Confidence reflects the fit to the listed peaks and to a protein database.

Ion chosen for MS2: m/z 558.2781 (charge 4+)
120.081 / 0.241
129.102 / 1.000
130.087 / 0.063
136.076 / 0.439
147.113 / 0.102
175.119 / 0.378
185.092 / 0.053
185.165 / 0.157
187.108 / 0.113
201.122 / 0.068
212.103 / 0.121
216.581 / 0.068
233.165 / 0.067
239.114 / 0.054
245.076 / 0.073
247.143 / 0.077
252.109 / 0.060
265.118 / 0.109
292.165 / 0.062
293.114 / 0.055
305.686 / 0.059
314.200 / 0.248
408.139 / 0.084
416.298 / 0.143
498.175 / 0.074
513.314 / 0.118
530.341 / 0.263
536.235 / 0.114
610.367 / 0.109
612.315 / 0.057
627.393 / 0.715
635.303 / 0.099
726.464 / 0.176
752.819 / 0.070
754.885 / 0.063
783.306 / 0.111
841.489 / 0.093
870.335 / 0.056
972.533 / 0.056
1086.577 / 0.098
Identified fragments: y1 at 175.119 | y3 at 416.298 | y4 at 530.341 | y5 at 627.393 | y5^2 at 314.200 | y6 at 726.464 | y7 at 841.489 | y8 at 972.533 | y9 at 1086.577 | y10^2 at 612.315 | y13^2 at 754.885 | b2 at 292.165 | b4 at 536.235 | b5 at 635.303 | b13^2 at 752.819 | y4-NH3 at 513.314 | y5-NH3 at 610.367 | y5-NH3^2 at 305.686 | internal-SP at 185.092 | internal-VS at 187.108 | internal-PN at 212.103 | internal-TH at 239.114 | internal-ED at 245.076 | internal-HN at 252.109 | internal-YE-CO at 265.118 | internal-YE at 293.114 | internal-YED at 408.139 | internal-HNMD at 498.175 | immonium Y at 136.076
Candidates:
1. KYEDVSPSTHNMDVPNIKR, almost certain, 99%
Mods: none
Calculated mass: 2229.0848 Da
Mass error: -0.7 ppm
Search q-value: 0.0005
Order not fixed by the main ion series: K1-Y2, E3-D4, P7-T9, I17-K18

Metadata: Proteolysis: trypsin. Setup: Q Exactive, HCD.